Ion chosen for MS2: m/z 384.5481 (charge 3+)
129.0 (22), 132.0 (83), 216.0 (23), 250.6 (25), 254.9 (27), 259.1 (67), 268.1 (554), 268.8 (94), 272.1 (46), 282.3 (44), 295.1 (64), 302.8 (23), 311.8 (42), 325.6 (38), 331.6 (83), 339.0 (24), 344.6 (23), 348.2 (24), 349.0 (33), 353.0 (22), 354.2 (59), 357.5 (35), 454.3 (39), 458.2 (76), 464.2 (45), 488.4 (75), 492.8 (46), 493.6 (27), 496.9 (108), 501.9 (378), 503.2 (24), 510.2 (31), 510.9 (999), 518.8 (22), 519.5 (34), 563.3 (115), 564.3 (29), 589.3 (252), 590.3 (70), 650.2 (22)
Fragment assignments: 510.9 b9²⁺; 501.9 b9-H2O²⁺; 589.3 y5; 563.3 b5; 132.0 y1; 590.3 y5+i; 295.1 y5²⁺; 464.2 b4; 454.3 b8²⁺; 325.6 b6²⁺; 564.3 b5+i; 344.6 y6²⁺; 650.2 b6; 518.8 y9²⁺
Best match: DGKYVSKELI (confidence 99%)
Modifications: none
Formula: C52H86N12O17
Theoretical neutral mass: 1150.6234 Da
Precursor error: -0.8 ppm
Share of listed intensity explained: 57%
Backbone bonds with an ion: 6 of 9
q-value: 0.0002
Protein's organism: Schizosaccharomyces pombe
Residues whose order the peaks leave open: G2-Y4, K7-E8

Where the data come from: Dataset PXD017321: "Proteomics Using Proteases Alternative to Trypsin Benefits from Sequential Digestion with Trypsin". Material from Schizosaccharomyces pombe OY26 was analysed. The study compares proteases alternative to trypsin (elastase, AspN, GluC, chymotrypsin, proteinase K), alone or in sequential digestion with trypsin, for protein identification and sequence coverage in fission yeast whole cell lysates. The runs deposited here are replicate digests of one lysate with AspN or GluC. Protease for the digest: Asp-N. Acquisition details: instrument LTQ Orbitrap Elite, fragmentation CID. Low-resolution MS/MS; allow 0.5 m/z on fragment masses.